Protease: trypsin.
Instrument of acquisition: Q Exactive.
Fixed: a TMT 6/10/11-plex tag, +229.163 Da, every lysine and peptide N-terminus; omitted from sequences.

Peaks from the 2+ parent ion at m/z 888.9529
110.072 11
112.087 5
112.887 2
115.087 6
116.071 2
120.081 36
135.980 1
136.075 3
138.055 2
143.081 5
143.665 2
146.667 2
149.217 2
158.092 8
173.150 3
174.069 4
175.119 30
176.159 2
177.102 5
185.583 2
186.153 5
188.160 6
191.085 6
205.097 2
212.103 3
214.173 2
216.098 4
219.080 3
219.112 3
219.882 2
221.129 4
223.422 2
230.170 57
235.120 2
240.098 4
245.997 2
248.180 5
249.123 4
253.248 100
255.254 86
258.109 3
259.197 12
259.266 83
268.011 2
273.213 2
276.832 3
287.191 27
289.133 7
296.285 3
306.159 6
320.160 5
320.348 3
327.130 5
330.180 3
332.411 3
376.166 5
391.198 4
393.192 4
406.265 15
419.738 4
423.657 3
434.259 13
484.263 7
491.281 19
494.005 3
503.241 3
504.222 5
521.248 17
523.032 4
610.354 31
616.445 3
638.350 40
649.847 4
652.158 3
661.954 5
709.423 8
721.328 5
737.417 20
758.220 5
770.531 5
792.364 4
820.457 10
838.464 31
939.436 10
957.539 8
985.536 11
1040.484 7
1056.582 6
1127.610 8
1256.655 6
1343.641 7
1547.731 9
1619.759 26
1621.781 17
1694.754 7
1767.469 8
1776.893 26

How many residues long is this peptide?
Length: 14 residues.

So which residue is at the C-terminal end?
Arginine, written R.

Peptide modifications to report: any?
No.

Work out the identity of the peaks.
112.087	imm(R-NH3)
120.081	imm(F)
158.092	y(1)-NH3
175.119	y(1)
230.170	tag ion
259.197	a(1)
287.191	b(1)
289.133	y(2)-NH3
306.159	y(2)
320.160	int TFA
376.166	y(3)-NH3
391.198	int TFAA
393.192	y(3)
406.265	a(2)
434.259	b(2)
491.281	b(3)
503.241	y(4)-H2O
504.222	y(4)-NH3
521.248	y(4)
610.354	a(4)
638.350	b(4)
709.423	a(5)
721.328	y(6)
737.417	b(5)
792.364	y(7)
820.457	b(6)-H2O
838.464	b(6)
939.436	y(8)
957.539	a(7)
985.536	b(7)
1040.484	y(9)
1127.610	b(9)
1256.655	b(10)
1343.641	y(12)
1776.893	p

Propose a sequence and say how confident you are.
#1 GFGFVTFAAEQSMR (99%)